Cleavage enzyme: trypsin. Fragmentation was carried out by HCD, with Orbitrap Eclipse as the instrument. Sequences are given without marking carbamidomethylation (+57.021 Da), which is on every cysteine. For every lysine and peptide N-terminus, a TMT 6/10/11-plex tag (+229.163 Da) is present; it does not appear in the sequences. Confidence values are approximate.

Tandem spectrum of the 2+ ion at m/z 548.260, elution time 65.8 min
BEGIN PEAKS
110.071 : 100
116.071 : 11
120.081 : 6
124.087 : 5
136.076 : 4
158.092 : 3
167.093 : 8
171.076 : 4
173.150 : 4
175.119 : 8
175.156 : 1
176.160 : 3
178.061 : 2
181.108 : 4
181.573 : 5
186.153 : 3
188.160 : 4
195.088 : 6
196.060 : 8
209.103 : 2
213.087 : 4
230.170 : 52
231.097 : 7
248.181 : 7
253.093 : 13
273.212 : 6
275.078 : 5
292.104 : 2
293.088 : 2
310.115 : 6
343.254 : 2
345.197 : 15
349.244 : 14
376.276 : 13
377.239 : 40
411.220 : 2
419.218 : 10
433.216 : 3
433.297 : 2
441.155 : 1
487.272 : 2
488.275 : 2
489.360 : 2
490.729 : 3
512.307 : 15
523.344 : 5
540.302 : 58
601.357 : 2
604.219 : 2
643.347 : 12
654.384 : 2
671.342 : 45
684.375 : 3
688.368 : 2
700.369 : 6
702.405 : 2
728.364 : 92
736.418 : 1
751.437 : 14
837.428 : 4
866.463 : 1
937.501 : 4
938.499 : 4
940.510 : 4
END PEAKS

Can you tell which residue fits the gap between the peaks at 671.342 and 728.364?
The gap amounts to 57.022; the matching residue is glycine (G) at residue mass 57.021.

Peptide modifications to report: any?
None.

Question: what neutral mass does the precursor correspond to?
Neutral mass = 2 × (m/z − 1.00728) = 1094.505 Da.

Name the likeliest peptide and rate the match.
FYMGHDP
Match probability: 99%

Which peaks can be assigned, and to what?
116.071 → y(1)
231.097 → y(2)
377.239 → b(1)
540.302 → b(2)
671.342 → b(3)
728.364 → b(4)
433.216 → b(5) 2+
490.729 → b(6) 2+
213.087 → y(2)-H2O
349.244 → a(1)
512.307 → a(2)
643.347 → a(3)
700.369 → a(4)
167.093 → GH-CO internal
195.088 → GH internal
253.093 → HD internal
310.115 → GHD internal
441.155 → MGHD internal
110.071 → H immonium
120.081 → F immonium
136.076 → Y immonium
230.170 → tag ion